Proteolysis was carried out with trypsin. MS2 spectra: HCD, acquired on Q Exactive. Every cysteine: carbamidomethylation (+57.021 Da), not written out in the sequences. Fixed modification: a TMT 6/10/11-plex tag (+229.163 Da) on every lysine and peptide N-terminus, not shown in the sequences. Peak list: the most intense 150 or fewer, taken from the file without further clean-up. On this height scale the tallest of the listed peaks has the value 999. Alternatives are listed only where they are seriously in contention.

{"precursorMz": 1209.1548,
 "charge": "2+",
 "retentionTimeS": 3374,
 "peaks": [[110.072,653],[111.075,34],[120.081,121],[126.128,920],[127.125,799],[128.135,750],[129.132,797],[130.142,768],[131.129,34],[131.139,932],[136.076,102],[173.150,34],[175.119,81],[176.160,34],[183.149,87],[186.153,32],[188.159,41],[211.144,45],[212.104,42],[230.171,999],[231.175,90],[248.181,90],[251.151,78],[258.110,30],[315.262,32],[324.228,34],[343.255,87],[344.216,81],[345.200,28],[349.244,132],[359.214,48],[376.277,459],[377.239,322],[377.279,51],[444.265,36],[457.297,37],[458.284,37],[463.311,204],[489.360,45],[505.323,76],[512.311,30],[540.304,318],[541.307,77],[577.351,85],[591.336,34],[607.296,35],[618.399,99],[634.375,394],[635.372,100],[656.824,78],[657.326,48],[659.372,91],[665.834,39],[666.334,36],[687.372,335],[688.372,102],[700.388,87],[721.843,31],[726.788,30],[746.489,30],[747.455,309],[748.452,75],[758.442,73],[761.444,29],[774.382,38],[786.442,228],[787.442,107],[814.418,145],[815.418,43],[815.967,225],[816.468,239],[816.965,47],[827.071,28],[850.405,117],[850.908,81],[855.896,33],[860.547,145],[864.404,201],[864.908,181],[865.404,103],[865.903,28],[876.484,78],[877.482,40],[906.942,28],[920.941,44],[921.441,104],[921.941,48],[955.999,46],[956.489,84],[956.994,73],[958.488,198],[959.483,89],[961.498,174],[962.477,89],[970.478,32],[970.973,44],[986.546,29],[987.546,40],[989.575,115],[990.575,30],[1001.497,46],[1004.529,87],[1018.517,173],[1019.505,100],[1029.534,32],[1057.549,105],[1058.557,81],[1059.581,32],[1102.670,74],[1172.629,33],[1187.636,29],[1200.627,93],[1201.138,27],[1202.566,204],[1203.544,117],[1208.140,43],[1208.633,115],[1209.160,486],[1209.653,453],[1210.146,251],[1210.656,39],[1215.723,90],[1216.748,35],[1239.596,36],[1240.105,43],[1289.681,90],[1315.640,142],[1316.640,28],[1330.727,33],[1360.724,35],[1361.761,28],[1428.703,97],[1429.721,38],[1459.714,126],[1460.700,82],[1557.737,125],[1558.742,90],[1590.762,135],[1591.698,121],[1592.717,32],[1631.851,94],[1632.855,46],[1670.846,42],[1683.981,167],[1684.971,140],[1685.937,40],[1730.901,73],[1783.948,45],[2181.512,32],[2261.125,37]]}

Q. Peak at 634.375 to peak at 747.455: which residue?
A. Spacing 113.080 -> leucine or isoleucine (L/I), residue mass 113.084.

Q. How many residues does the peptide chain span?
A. A total of 17 residues.

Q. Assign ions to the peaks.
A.
mz,ion
376.277,y1
463.311,y2
577.351,y3
634.375,y4
747.455,y5
860.547,y6
989.575,y7
1102.670,y8
1631.851,y13
377.239,b1
540.304,b2
687.372,b3
786.442,b4
958.488,b6
1202.566,b8
1315.640,b9
1428.703,b10
1670.846,b12
1783.948,b13
349.244,a1
512.311,a2
659.372,a3
758.442,a4
1200.627,precursor-NH3++
1209.160,precursor++
120.081,immonium F
136.076,immonium Y
230.171,tag ion
126.128,reporter
127.125,reporter
128.135,reporter
129.132,reporter
130.142,reporter
131.139,reporter
231.175,tag ion M+1
377.279,y1 M+1
541.307,b2 M+1
688.372,b3 M+1
748.452,y5 M+1
787.442,b4 M+1
959.483,b6 M+1
990.575,y7 M+1
1201.138,precursor-NH3++ M+1
1209.653,precursor++ M+1
1210.146,precursor++ M+2
1210.656,precursor++ M+3
1316.640,b9 M+1
1632.855,y13 M+1

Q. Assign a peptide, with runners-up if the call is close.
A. FYFVGDEDLLEIIGNSK
Confidence: confident, 99%
Competing matches: none found